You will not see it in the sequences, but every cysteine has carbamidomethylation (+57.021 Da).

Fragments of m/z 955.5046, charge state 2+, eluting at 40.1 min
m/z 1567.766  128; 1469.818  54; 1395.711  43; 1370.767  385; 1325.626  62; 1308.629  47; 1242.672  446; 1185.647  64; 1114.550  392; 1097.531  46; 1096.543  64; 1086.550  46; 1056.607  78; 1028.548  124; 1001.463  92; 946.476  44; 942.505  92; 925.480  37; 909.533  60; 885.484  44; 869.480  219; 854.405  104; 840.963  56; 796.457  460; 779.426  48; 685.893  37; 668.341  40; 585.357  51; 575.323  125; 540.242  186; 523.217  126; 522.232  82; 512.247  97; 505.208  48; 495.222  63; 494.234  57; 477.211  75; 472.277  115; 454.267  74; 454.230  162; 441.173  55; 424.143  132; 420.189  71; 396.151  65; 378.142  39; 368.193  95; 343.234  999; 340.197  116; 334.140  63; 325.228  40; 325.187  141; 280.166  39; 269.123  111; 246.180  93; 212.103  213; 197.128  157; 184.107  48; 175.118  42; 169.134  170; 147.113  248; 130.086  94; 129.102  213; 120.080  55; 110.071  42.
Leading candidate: GDGPNVKGEFLPNLEPVK (0.99)
Modified residues: none; Chemical formula: C86H136N22O27; Calculated monoisotopic mass: 1908.9945 Da; Mass error: +0.1 ppm; Share of listed intensity explained: 85%
Labelled peaks: imm(F) (120.08), y1-H2O (129.10), y1-NH3 (130.09), y1 (147.11), int PV-CO (169.13), int PN-CO (184.11), int PV (197.13), int PN (212.10), y2 (246.18), int GPN (269.12), int LPN (325.19), int GEF (334.14), y3 (343.23), int GPNV (368.19), b5-NH3 (424.14), b5 (441.17), int PNLE (454.23), y4-H2O (454.27), y4 (472.28), a6 (512.25), b6-H2O (522.23), b6-NH3 (523.22), b6 (540.24), y5 (585.36), b7 (668.34), y12^2 (685.89), y7-NH3 (779.43), y7 (796.46), y15^2 (840.96), b9 (854.41), y16^2 (869.48), y8 (909.53), b10 (1001.46), y9 (1056.61), a11 (1086.55), b11-H2O (1096.54), b11-NH3 (1097.53), b11 (1114.55), y10 (1185.65), y11 (1242.67), b13-NH3 (1308.63), b13 (1325.63), y12 (1370.77), y13 (1469.82), b15 (1567.77)

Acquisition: Fragmentation technique: HCD. Material: synthetic peptides.